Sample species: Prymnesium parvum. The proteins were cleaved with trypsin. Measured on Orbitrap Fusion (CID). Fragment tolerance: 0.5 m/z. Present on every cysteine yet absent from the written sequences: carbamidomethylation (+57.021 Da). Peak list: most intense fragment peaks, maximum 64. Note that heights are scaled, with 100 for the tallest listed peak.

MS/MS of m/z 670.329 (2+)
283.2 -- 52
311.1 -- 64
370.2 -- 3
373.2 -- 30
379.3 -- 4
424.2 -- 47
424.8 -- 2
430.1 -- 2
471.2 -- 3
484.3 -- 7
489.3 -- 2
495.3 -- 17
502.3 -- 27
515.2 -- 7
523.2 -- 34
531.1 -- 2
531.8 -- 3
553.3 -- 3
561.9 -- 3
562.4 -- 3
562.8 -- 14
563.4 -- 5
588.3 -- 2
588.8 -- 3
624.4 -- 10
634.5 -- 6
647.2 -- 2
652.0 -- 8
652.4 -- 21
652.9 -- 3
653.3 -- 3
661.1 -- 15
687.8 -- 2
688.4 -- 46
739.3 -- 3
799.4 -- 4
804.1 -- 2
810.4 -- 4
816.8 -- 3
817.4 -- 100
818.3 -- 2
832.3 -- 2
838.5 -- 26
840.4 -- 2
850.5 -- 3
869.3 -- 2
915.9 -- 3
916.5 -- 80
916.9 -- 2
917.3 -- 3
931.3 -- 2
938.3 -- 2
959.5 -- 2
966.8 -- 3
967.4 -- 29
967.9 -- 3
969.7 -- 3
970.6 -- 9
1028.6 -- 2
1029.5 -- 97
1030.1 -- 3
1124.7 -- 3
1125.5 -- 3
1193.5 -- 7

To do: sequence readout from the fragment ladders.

Precursor (2+) at m/z 670.329: neutral mass 1338.643 Da.

From the C-terminus, the y series, with water plus one proton (19.018) as its origin:
y 373.2: +354.2 = a stretch that the mass alone does not identify
y 502.3: +129.1 = E
y 688.4: +186.1 = W
y 817.4: +129.0 = E
y 916.5: +99.1 = V
y 1029.5: +113.0 = L/I
Whole peptide (MH+) minus the last y ion: 310.2 = tentatively F + Y, or M(+15.99) + Y, order unknown

b ions in order from the N-terminus, measured from a proton (1.007):
b2 311.1: +310.1 = tentatively F + Y, or M(+15.99) + Y, order unknown
b3 424.2: +113.1 = L/I
b4 523.2: +99.0 = V
b5 652.4: +129.2 = E
b6 838.5: +186.1 = W
b7 967.4: +128.9 = E
b9 1193.5: +226.1 = tentatively E + P, or L/I + L/I, order unknown
Delta mass, final b ion to full peptide (MH+ minus water): 128.1 = K/Q

Partial sequence: [gap 310.1]LVEWE[gap 226.1](K/Q). Any L could be I.

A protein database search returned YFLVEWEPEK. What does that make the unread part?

310.1 = YF (calculated 310.132)
226.1 = PE (calculated 226.095)
Total: 1338.650 Da calculated, 1338.643 Da from the precursor.

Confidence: 0.99
Ions assigned:
- 283.2: a2+
- 311.1: b2+
- 373.2: y3+
- 424.2: b3+
- 484.3: y4-H2O+
- 495.3: a4+
- 502.3: y4+
- 523.2: b4+
- 588.8: y9++
- 624.4: a5+
- 652.4: b5+
- 661.1: prec-H2O++
- 688.4: y5+
- 799.4: y6-H2O+
- 810.4: a6+
- 817.4: y6+
- 818.3: y6+ iso1
- 838.5: b6+
- 916.5: y7+
- 967.4: b7+
- 1029.5: y8+
- 1193.5: b9+